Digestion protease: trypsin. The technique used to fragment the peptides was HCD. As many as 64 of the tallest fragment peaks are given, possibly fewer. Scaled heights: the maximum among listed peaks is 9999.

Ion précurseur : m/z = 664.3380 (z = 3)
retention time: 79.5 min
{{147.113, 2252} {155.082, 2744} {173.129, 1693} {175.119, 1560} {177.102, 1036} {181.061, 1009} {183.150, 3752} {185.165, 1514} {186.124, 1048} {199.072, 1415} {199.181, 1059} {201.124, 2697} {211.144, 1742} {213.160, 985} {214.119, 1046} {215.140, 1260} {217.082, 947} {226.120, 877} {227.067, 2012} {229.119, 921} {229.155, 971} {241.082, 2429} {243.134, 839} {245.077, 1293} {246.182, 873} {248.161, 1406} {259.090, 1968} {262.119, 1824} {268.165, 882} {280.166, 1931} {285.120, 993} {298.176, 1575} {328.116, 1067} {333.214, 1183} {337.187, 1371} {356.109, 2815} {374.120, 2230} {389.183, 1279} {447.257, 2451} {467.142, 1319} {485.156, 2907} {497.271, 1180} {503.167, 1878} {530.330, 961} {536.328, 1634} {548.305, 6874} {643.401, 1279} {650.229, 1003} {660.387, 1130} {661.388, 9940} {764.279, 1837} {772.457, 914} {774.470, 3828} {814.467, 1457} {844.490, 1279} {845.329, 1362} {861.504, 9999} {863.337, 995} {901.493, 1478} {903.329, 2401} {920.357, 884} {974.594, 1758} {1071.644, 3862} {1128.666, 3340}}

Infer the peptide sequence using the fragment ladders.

The precursor's neutral mass is 1989.992 Da, given m/z 664.3380 and charge 3+.

We read the y series from the C-terminus, starting from water plus a proton (19.018):
y1 147.113: +128.095 = K
y2 246.182: +99.069 = V
y3 333.214: +87.032 = S
y4 447.257: +114.043 = N
y5 548.305: +101.048 = T
y6 661.388: +113.083 = L/I
y7 774.470: +113.082 = L/I
y8 861.504: +87.034 = S
y9 974.594: +113.090 = L/I
y10 1071.644: +97.050 = P
y11 1128.666: +57.022 = G
MH+ exceeds the last y ion by 862.33, corresponding to an unassigned stretch

b ions read from the N-terminal end; the starting point is a proton (1.007):
b2 245.077: +244.070 = a gap that could be D + E, or M(+15.99) + P
b3 374.120: +129.043 = E
b4 503.167: +129.047 = E
b5 650.229: +147.062 = F
b6 764.279: +114.050 = N
b7 863.337: +99.058 = V
b8 920.357: +57.020 = G

From these steps alone: (244.070 Da)EEFNVGPLSLLTNSVK. L is written for L/I.

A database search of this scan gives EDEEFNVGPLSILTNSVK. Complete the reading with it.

ED accounts for the 244.070 gap (calc. 244.070).
Total: 1989.990 Da calculated, 1989.992 Da from the precursor.

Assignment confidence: very high
Identified fragments: 861.504: y8; 661.388: y6; 548.305: y5; 1071.644: y10; 774.470: y7; 183.150: PL-CO internal; 1128.666: y11; 485.156: b4-H2O; 356.109: b3-H2O; 155.082: GP internal; 201.124: LS internal; 447.257: y4; 903.329: b8-NH3; 147.113: y1; 374.120: b3; 227.067: b2-H2O; 280.166: PLS-H2O internal; 503.167: b4; 764.279: b6; 262.119: FN internal; 974.594: y9; 211.144: PL internal; 173.129: LS-CO internal; 536.328: y10(2+); 298.176: PLS internal; 845.329: b7-H2O; 245.077: b2; 215.140: LT internal; 333.214: y3; 186.124: NV-CO internal; 214.119: NV internal; 650.229: b5; 863.337: b7; 229.155: y2-NH3; 217.082: a2; 920.357: b8; 268.165: GPL internal; 246.182: y2